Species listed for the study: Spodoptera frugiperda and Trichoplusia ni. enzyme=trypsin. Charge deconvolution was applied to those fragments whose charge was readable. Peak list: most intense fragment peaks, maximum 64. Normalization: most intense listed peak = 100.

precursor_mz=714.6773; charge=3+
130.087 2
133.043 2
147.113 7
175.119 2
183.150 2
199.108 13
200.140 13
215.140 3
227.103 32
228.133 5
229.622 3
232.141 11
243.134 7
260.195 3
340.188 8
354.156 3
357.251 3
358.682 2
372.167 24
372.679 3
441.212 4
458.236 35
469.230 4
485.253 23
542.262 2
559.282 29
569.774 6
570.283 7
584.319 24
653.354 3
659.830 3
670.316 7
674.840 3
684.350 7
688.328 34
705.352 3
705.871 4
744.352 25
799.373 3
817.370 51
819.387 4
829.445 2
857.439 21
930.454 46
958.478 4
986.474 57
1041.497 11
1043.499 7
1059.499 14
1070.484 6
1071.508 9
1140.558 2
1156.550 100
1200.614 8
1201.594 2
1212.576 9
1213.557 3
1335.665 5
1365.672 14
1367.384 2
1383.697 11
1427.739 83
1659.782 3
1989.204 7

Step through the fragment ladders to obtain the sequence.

Precursor m/z = 714.6773, charge = 3+, neutral mass = 2141.010 Da.

y series | from C-terminus | start H2O + H+ (19.018):
y1 175.119: +156.101 = R
y2 232.141: +57.022 = G
y4 458.236: +226.095 = a gap that fits E + P (order open)
y5 559.282: +101.046 = T
y6 688.328: +129.046 = E
y7 817.370: +129.042 = E
y8 930.454: +113.084 = L/I
y9 1059.499: +129.045 = E
y10 1156.550: +97.051 = P
Interval from the last y ion to the full peptide (MH+): 985.47 = residues left unassigned

Reading the b ions from the N-terminus, with a proton (1.007) as the start:
b? 372.167: +371.160 = residues left unassigned
b? 485.253: +113.086 = L/I
b? 584.319: +99.066 = V
b? 744.352: +160.033 = C(+57.02)
b? 857.439: +113.087 = L/I
b? 986.474: +129.035 = E
b? 1212.576: +226.102 = a gap that fits E + P (order open)

The steps fix <gap 371.160>LVC(+57.02)LEPELEET<gap 226.095>GR, where a mass stands for residues that they leave open. L is written for L/I.

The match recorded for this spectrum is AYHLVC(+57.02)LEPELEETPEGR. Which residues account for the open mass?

- AYH: calculated 371.159, observed 371.160
- PE: calculated 226.095, observed 226.095
Total: 2141.010 Da calculated, 2141.010 Da from the precursor.

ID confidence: 0.99
Identified fragments: 175.119: y1, 232.141: y2, 458.236: y4, 229.622: y4^2, 559.282: y5, 688.328: y6, 817.370: y7, 930.454: y8, 1059.499: y9, 1156.550: y10, 372.167: b3, 485.253: b4, 584.319: b5, 744.352: b6, 372.679: b6^2, 857.439: b7, 986.474: b8, 1212.576: b10, 441.212: y4-17, 670.316: y6-18, 1041.497: y9-18, 569.774: y10-18^2, 354.156: b3-18, 829.445: a7, 958.478: a8, 1071.508: p^2, 199.108: TP internal, 215.140: LE-28 internal, 227.103: EP internal, 243.134: LE internal, 340.188: LEP internal, 469.230: LEPE internal, 133.043: immonium C(cam)